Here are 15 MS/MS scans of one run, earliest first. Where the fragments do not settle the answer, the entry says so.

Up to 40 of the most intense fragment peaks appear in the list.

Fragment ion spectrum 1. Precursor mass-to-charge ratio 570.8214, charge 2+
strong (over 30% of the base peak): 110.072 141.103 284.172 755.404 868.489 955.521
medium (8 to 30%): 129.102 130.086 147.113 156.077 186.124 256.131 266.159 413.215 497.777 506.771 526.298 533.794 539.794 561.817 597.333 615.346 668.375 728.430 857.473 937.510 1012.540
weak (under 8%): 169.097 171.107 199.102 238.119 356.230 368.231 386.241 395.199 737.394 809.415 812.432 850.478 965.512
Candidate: [+57.0215]-KSISAALEHK (likely, 65%); K[+57.0215]SISAALEHK (unlikely, 10%); something else (unlikely, 25%)
Positional isomers that this scan does not fully resolve.
Measured neutral mass: 1139.628 Da
Peaks accounted for, assuming the first: {"147.113": "y1 +K", "284.172": "y2 +H", "413.215": "y3 +E", "526.298": "y4 +L", "597.333": "y5 +A", "668.375": "y6 +A", "755.404": "y7 +S", "868.489": "y8 +I", "955.521": "y9 +S", "186.124": "b1 +[+57.0215]-K", "386.241": "b3 +SI", "615.346": "b6 +SAA", "728.430": "b7 +L", "857.473": "b8 +E", "129.102": "y1-H2O", "130.086": "y1-NH3", "266.159": "y2-H2O", "395.199": "y3-H2O", "737.394": "y7-H2O", "850.478": "y8-H2O", "937.510": "y9-H2O", "256.131": "b2-NH3", "368.231": "b3-H2O", "561.817": "p-H2O++", "110.072": "imm H"}

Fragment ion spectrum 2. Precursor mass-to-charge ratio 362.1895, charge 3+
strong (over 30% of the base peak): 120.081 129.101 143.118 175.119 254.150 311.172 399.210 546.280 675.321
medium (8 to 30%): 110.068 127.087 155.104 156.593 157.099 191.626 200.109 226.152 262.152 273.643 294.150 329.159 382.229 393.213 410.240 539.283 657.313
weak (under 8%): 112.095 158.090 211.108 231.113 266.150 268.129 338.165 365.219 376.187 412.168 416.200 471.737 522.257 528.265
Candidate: [+26.0157]-VQGVEFSHR (probable, 90%)
Bond coverage: 7 of 8
Measured neutral mass: 1083.547 Da
Peaks accounted for: {"175.119": "y1 +R", "156.593": "y2++ +H", "399.210": "y3 +S", "200.109": "y3++", "546.280": "y4 +F", "273.643": "y4++", "675.321": "y5 +E", "338.165": "y5++", "254.150": "b2 +[+26.0157]-VQ", "311.172": "b3 +G", "410.240": "b4 +V", "539.283": "b5 +E", "158.090": "y1-NH3", "528.265": "y4-H2O", "657.313": "y5-H2O", "329.159": "y5-H2O++", "393.213": "b4-NH3", "522.257": "b5-NH3", "226.152": "a2", "129.101": "internal GV-CO", "157.099": "internal GV", "376.187": "internal VEF", "120.081": "imm F"}

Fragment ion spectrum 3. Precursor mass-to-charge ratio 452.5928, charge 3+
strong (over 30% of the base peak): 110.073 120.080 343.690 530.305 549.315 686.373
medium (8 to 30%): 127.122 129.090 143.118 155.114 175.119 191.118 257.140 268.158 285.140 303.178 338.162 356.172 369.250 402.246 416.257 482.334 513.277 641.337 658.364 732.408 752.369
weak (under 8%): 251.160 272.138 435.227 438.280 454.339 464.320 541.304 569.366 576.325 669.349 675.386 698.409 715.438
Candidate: [+26.0157]-KLTISEQNIQR (probable, 85%); something else (unlikely, 15%)
Bond coverage: 8 of 10
Measured neutral mass: 1354.757 Da
Peaks accounted for: {"175.119": "y1 +R", "303.178": "y2 +Q", "416.257": "y3 +I", "530.305": "y4 +N", "658.364": "y5 +Q", "369.250": "b3 +[+26.0157]-KLT", "482.334": "b4 +I", "569.366": "b5 +S", "698.409": "b6 +E", "513.277": "y4-NH3", "257.140": "y4-NH3++", "641.337": "y5-NH3", "464.320": "b4-H2O", "127.122": "a1", "454.339": "a4"}

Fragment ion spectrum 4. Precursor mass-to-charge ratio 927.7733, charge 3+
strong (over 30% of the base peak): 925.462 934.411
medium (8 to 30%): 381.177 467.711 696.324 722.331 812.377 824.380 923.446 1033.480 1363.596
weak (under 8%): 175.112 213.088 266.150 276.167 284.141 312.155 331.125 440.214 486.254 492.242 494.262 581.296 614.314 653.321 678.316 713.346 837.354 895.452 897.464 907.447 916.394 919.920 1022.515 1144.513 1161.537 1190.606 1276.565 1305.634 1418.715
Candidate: [+26.0157]-EGVQKEDIPPADLSDQVPDTESETR (probable, 85%); something else (unlikely, 15%)
Bond coverage: 17 of 24
Measured neutral mass: 2780.298 Da
Peaks accounted for: {"276.167": "y2 +TR", "492.242": "y4 +SE", "722.331": "y6 +TE", "837.354": "y7 +D", "934.411": "y8 +P", "467.711": "y8++", "1033.480": "y9 +V", "1161.537": "y10 +Q", "1276.565": "y11 +D", "1363.596": "y12 +S", "213.088": "b2 +[+26.0157]-EG", "312.155": "b3 +V", "440.214": "b4 +Q", "812.377": "b7 +KED", "925.462": "b8 +I", "1022.515": "b9 +P", "1190.606": "b11 +PA", "1305.634": "b12 +D", "653.321": "b12++", "1418.715": "b13 +L", "916.394": "y8-H2O", "1144.513": "y10-NH3", "919.920": "y17-H2O++", "907.447": "b8-H2O", "897.464": "a8", "266.150": "internal PPA", "331.125": "internal SDQ", "381.177": "internal PPAD", "486.254": "internal KEDI", "494.262": "internal PPADL", "581.296": "internal PPADLS"}

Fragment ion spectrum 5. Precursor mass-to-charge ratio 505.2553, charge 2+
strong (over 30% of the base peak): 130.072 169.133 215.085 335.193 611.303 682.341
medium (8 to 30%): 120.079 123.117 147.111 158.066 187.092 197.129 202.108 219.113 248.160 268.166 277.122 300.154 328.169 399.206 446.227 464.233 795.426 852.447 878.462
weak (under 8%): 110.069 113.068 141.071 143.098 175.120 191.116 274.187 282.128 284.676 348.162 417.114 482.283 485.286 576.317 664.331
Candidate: [+26.0157]-MGLAFESTK (probable, 90%)
Bond coverage: 8 of 8
Measured neutral mass: 1008.496 Da
Peaks accounted for: {"147.111": "y1 +K", "248.160": "y2 +T", "335.193": "y3 +S", "464.233": "y4 +E", "611.303": "y5 +F", "682.341": "y6 +A", "795.426": "y7 +L", "852.447": "y8 +G", "215.085": "b2 +[+26.0157]-MG", "328.169": "b3 +L", "399.206": "b4 +A", "446.227": "y4-H2O", "664.331": "y6-H2O", "187.092": "a2", "191.116": "internal AF-CO", "219.113": "internal AF", "120.079": "imm F"}

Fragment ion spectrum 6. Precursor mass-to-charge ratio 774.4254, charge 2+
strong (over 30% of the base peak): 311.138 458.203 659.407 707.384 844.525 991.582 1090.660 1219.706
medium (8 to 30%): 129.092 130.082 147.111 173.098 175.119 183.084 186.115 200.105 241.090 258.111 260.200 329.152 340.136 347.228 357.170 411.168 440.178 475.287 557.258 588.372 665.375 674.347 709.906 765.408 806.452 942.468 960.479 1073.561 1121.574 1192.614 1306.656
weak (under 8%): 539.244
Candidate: EAQEVFK[+57.0215]AIQSLK (probable, 90%)
Bond coverage: 11 of 12
Measured neutral mass: 1546.836 Da
Peaks accounted for: {"147.111": "y1 +K", "260.200": "y2 +L", "347.228": "y3 +S", "475.287": "y4 +Q", "588.372": "y5 +I", "659.407": "y6 +A", "844.525": "y7 +K[+57.0215]", "991.582": "y8 +F", "1090.660": "y9 +V", "1219.706": "y10 +E", "709.906": "y12++ +AQ", "557.258": "b5", "960.479": "b8 +FK[+57.0215]A", "1073.561": "b9 +I", "665.375": "y11-H2O++", "311.138": "b3-H2O", "440.178": "b4-H2O", "539.244": "b5-H2O", "942.468": "b8-H2O"}

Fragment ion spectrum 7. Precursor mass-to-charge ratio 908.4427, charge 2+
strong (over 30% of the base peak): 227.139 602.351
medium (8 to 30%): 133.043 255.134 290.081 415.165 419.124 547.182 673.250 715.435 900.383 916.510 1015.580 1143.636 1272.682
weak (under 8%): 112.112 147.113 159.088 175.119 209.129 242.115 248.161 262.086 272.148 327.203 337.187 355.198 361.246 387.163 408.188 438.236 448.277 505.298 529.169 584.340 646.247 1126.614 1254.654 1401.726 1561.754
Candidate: [+26.0157]-DIC[+57.0215]EEQVNSLPGSITK (probable, 85%); something else (unlikely, 15%)
Bond coverage: 13 of 15
Measured neutral mass: 1814.871 Da
Peaks accounted for: {"147.113": "y1 +K", "248.161": "y2 +T", "361.246": "y3 +I", "448.277": "y4 +S", "505.298": "y5 +G", "602.351": "y6 +P", "715.435": "y7 +L", "916.510": "y9 +NS", "1015.580": "y10 +V", "1143.636": "y11 +Q", "1272.682": "y12 +E", "1401.726": "y13 +E", "1561.754": "y14 +C[+57.0215]", "255.134": "b2 +[+26.0157]-DI", "415.165": "b3 +C[+57.0215]", "673.250": "b5 +EE", "900.383": "b7 +QV", "584.340": "y6-H2O", "1126.614": "y11-NH3", "227.139": "a2", "242.115": "internal PGS", "262.086": "internal C[+57.0215]E-CO", "290.081": "internal C[+57.0215]E", "355.198": "internal SLPG", "419.124": "internal C[+57.0215]EE", "547.182": "internal C[+57.0215]EEQ", "133.043": "imm C(cam)"}

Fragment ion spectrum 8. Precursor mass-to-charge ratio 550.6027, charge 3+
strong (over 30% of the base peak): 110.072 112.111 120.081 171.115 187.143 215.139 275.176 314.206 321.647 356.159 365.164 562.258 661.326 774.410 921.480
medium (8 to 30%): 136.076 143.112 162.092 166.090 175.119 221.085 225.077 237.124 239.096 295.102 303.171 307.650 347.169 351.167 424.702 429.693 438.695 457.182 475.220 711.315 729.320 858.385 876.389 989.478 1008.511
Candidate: [+26.0157]-YLSDHSFLVSQGDR (likely, 75%); something else (unlikely, 25%)
Measured neutral mass: 1648.786 Da
Peaks accounted for: {"175.119": "y1 +R", "347.169": "y3 +GD", "562.258": "y5 +SQ", "661.326": "y6 +V", "774.410": "y7 +L", "921.480": "y8 +F", "1008.511": "y9 +S", "303.171": "b2 +[+26.0157]-YL", "321.647": "b5++ +SDH", "729.320": "b6 +S", "365.164": "b6++", "876.389": "b7 +F", "438.695": "b7++", "989.478": "b8 +L", "711.315": "b6-H2O", "356.159": "b6-H2O++", "858.385": "b7-H2O", "429.693": "b7-H2O++", "162.092": "a1", "275.176": "a2", "110.072": "imm H", "120.081": "imm F", "136.076": "imm Y"}

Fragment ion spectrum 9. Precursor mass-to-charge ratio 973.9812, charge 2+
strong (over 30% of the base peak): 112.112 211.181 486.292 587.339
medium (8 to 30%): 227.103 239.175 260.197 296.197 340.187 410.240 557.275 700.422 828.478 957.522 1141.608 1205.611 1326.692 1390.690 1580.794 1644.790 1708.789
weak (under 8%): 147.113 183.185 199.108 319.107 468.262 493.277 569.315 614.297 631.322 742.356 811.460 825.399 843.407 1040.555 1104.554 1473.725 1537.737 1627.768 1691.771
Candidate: [+42.0106]-VIGNMGQTM[+15.9949]EQLTPELK (probable, 85%); something else (unlikely, 15%)
Bond coverage: 11 of 16
Measured neutral mass: 1945.948 Da
Peaks accounted for: {"147.113": "y1 +K", "260.197": "y2 +L", "486.292": "y4 +PE", "587.339": "y5 +T", "700.422": "y6 +L", "828.478": "y7 +Q", "957.522": "y8 +E", "1104.554": "y9 +M[+15.9949]", "1205.611": "y10 +T", "1390.690": "y12 +GQ", "557.275": "b5", "614.297": "b6 +G", "742.356": "b7 +Q", "843.407": "b8 +T", "811.460": "y7-NH3", "1040.555": "y9-CH4SO", "1141.608": "y10-CH4SO", "1326.692": "y12-CH4SO", "825.399": "b8-H2O", "199.108": "internal TP", "227.103": "internal PE", "340.187": "internal PEL"}

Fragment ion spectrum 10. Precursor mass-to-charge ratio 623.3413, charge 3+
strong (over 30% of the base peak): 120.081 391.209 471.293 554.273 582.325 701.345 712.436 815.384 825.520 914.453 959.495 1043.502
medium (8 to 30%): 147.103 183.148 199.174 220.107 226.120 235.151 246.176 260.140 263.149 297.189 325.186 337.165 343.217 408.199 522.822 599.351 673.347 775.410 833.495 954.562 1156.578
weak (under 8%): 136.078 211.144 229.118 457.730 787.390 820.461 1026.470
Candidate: [+26.0157]-VHQYFNVELIQPGAVK (probable, 85%); something else (unlikely, 15%)
Bond coverage: 10 of 15
Measured neutral mass: 1867.002 Da
Peaks accounted for: {"471.293": "y5", "599.351": "y6 +Q", "712.436": "y7 +I", "825.520": "y8 +L", "954.562": "y9 +E", "263.149": "b2 +[+26.0157]-VH", "391.209": "b3 +Q", "554.273": "b4 +Y", "701.345": "b5 +F", "815.384": "b6 +N", "408.199": "b6++", "914.453": "b7 +V", "457.730": "b7++", "1043.502": "b8 +E", "1156.578": "b9 +L", "582.325": "y6-NH3", "1026.470": "b8-NH3", "673.347": "a5", "787.390": "a6", "226.120": "internal QP", "229.118": "internal VE", "325.186": "internal PGAV", "120.081": "imm F", "136.078": "imm Y"}

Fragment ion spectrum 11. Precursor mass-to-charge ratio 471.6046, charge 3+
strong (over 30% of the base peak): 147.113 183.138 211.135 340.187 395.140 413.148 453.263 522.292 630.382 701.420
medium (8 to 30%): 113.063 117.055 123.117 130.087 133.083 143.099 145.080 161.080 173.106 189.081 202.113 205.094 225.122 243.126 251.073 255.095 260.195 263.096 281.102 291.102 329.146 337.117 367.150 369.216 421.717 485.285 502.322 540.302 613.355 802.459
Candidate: [+26.0157]-IAELSATAQEIIK (probable, 90%)
Bond coverage: 9 of 12
Measured neutral mass: 1411.792 Da
Peaks accounted for: {"147.113": "y1 +K", "260.195": "y2 +I", "502.322": "y4 +EI", "630.382": "y5 +Q", "701.420": "y6 +A", "802.459": "y7 +T", "340.187": "b3 +[+26.0157]-IAE", "453.263": "b4 +L", "540.302": "b5 +S", "130.087": "y1-NH3", "613.355": "y5-NH3", "522.292": "b5-H2O", "329.146": "internal AQE"}

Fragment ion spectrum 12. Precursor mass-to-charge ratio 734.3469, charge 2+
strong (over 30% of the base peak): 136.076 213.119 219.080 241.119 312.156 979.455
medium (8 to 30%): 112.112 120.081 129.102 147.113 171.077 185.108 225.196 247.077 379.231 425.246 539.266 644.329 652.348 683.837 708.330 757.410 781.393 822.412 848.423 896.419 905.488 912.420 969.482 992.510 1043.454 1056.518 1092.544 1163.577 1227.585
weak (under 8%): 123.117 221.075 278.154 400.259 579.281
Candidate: [+26.0157]-VDALM[+15.9949]DEINFMK (probable, 85%); something else (unlikely, 15%)
Bond coverage: 8 of 11
Measured neutral mass: 1466.679 Da
Peaks accounted for: {"147.113": "y1 +K", "278.154": "y2 +M", "539.266": "y4 +NF", "652.348": "y5 +I", "781.393": "y6 +E", "896.419": "y7 +D", "1227.585": "y10 +ALM[+15.9949]", "241.119": "b2 +[+26.0157]-VD", "312.156": "b3 +A", "129.102": "y1-H2O", "979.455": "y8-CH4SO", "1092.544": "y9-CH4SO", "1163.577": "y10-CH4SO", "120.081": "imm F"}

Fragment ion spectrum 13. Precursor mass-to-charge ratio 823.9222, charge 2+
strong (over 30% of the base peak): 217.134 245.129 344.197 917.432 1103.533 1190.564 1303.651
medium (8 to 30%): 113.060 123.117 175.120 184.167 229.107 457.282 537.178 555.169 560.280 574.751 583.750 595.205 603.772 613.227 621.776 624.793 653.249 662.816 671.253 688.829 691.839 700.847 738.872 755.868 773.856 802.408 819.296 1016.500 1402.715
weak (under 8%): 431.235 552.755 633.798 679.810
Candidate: [+26.0157]-AFVLSSVDELEQQR (likely, 80%); something else (unlikely, 20%)
Measured neutral mass: 1645.830 Da
Peaks accounted for: {"175.120": "y1 +R", "431.235": "y3 +QQ", "560.280": "y4 +E", "802.408": "y6 +EL", "917.432": "y7 +D", "1016.500": "y8 +V", "1103.533": "y9 +S", "1190.564": "y10 +S", "1303.651": "y11 +L", "1402.715": "y12 +V", "245.129": "b2 +[+26.0157]-AF", "344.197": "b3 +V", "457.282": "b4 +L", "217.134": "a2"}

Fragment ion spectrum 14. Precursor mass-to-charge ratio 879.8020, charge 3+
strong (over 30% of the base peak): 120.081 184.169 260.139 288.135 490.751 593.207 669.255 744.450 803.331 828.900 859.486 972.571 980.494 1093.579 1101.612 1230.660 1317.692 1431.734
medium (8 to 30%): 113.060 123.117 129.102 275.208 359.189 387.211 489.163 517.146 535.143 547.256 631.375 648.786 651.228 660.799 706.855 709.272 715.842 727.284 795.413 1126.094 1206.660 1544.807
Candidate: [+26.0157]-NFVASHIANILNSEELDIQDLKK (likely, 80%); something else (unlikely, 20%)
Measured neutral mass: 2636.384 Da
Peaks accounted for: {"275.208": "y2 +KK", "631.375": "y5 +QDL", "859.486": "y7 +DI", "972.571": "y8 +L", "1101.612": "y9 +E", "1230.660": "y10 +E", "1317.692": "y11 +S", "1431.734": "y12 +N", "1544.807": "y13 +L", "1126.094": "y20++", "288.135": "b2 +[+26.0157]-NF", "795.413": "b7", "980.494": "b9 +AN", "490.751": "b9++", "1093.579": "b10 +I", "1206.660": "b11 +L", "129.102": "y1-H2O", "260.139": "a2", "120.081": "imm F"}

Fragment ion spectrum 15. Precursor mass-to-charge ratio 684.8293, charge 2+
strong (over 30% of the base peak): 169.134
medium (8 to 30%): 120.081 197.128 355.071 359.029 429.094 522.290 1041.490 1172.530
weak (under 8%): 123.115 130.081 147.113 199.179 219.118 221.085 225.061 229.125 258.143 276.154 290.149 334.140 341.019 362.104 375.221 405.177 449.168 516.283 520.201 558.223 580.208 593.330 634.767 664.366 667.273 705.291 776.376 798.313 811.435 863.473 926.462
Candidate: [+26.0157]-AVMDDFAAFVEK (probable, 85%); something else (unlikely, 15%)
Bond coverage: 10 of 11
Measured neutral mass: 1367.644 Da
Peaks accounted for: {"147.113": "y1 +K", "276.154": "y2 +E", "375.221": "y3 +V", "522.290": "y4 +F", "593.330": "y5 +A", "664.366": "y6 +A", "811.435": "y7 +F", "926.462": "y8 +D", "1041.490": "y9 +D", "1172.530": "y10 +M", "197.128": "b2 +[+26.0157]-AV", "558.223": "b5 +MDD", "705.291": "b6 +F", "258.143": "y2-H2O", "169.134": "a2", "290.149": "internal FAA", "334.140": "internal DFA", "362.104": "internal MDD", "405.177": "internal DFAA", "449.168": "internal DDFA", "120.081": "imm F"}

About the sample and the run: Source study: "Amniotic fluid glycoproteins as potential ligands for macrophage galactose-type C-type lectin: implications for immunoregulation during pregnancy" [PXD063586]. Organism of origin: Homo sapiens. Recorded for this sample: material: amniotic fluid. The proteins underwent trypsin digestion. What were the spectra measured on? Orbitrap Exploris 480.